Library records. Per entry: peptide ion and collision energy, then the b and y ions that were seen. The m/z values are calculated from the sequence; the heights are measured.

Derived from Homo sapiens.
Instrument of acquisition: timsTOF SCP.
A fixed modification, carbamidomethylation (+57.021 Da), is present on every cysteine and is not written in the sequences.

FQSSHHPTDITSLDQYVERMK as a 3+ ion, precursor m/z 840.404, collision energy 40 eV
276.134   30 b2; 413.218   80 y6++; 434.254   30 y3; 477.247   82 y7++; 519.225   41 b9++; 534.761   65 y8++
563.297   66 y4; 575.767   70 b10++; 587.257   30 b5; 591.303   59 y9++; 634.819   80 y10++; 662.365   31 y5
669.807   100 b12++; 724.316   28 b6; 726.349   53 b13++; 741.885   60 y12++; 783.863   45 b14++; 799.398   70 y13++
825.429   30 y6; 847.892   51 b15++; 898.448   89 y15++; 953.487   67 y7; 1035.507   69 y17++; 1079.023   68 y18++
1338.607   31 b12

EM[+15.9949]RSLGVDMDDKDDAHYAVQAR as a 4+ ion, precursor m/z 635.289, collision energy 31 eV
260.613   50 b4++; 345.666   23 b6++; 395.200   36 b7++; 422.725   44 y7++; 433.186   23 b3; 452.713   25 b8++
458.243   100 y8++; 473.283   24 y4; 515.757   3 y9++; 520.218   20 b4; 544.320   87 y5; 573.270   24 y10++
633.302   29 b5; 637.318   56 y11++; 690.324   24 b6; 694.831   41 y12++; 707.383   72 y6; 752.345   57 y13++
789.392   33 b7; 812.335   30 b14++; 817.865   29 y14++; 844.442   9 y7; 847.853   23 b15++; 875.378   34 y15++
904.419   21 b8; 916.383   28 b16++; 953.423   25 y17++

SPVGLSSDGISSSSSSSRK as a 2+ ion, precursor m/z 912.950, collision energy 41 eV
341.182   66 b4; 541.298   57 b6; 564.310   67 y5; 912.438   100 y9; 913.463   69 b10; 1000.495   79 b11
1197.571   84 y12

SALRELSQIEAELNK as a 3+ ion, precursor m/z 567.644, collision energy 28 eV
374.240   49 y3; 408.727   86 y7++; 443.243   64 b8++; 557.304   62 b5; 574.320   50 y5; 599.825   68 b11++
670.388   25 b6; 703.362   60 y6; 715.386   81 y12++; 757.420   63 b7; 816.446   100 y7; 885.479   62 b8

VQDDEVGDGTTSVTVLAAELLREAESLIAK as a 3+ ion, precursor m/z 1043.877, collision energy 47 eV
331.234   73 y3; 343.161   61 b3; 458.188   69 b4; 587.231   54 b5; 686.299   80 b6; 743.321   50 b7
813.975   25 y15++; 858.348   100 b8; 1007.083   76 y19++; 1272.200   74 y25++

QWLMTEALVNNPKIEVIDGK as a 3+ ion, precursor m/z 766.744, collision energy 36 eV
315.145   49 b2; 319.161   41 y3; 428.229   58 b3; 432.245   32 y4; 559.270   34 b4; 613.841   61 y11++
755.435   64 y14++; 763.395   100 b13++; 773.440   14 y7; 819.937   47 b14++; 819.957   62 y15++; 870.481   71 y16++
936.001   80 y17++; 992.543   67 y18++

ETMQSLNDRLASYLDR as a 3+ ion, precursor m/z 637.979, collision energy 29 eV
231.098   68 b2; 554.791   51 y9++; 611.812   73 y10++; 653.325   44 y5; 668.354   92 y11++; 711.870   100 y12++
724.362   68 y6; 775.900   82 y13++; 841.420   16 y14++

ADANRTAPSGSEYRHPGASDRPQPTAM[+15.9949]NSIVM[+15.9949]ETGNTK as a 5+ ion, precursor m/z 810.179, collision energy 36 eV
448.213   97 y8++; 520.273   100 y5; 649.315   55 y6; 700.337   27 b7; 796.351   87 y7; 807.374   73 b15++
895.419   69 y8

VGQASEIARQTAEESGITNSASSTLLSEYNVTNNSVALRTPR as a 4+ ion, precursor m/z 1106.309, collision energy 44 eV
285.156   53 b3; 356.193   59 b4; 443.225   60 b5; 571.302   55 b11++; 671.341   37 b13++; 685.352   78 b7
735.863   7 b14++; 779.379   69 b15++; 802.929   59 y14++; 807.890   50 b16++; 812.510   20 y7; 864.432   61 b17++
867.450   72 y15++; 910.966   16 y16++; 914.955   58 b18++; 967.508   68 y17++; 971.977   48 b19++; 1015.493   53 b20++
1040.548   51 b10; 1051.011   39 b21++; 1118.090   51 y20++; 1161.606   100 y21++; 1188.567   60 b24++; 1301.651   28 b26++
1348.186   41 y25++; 1433.239   53 y27++; 1541.276   34 y29++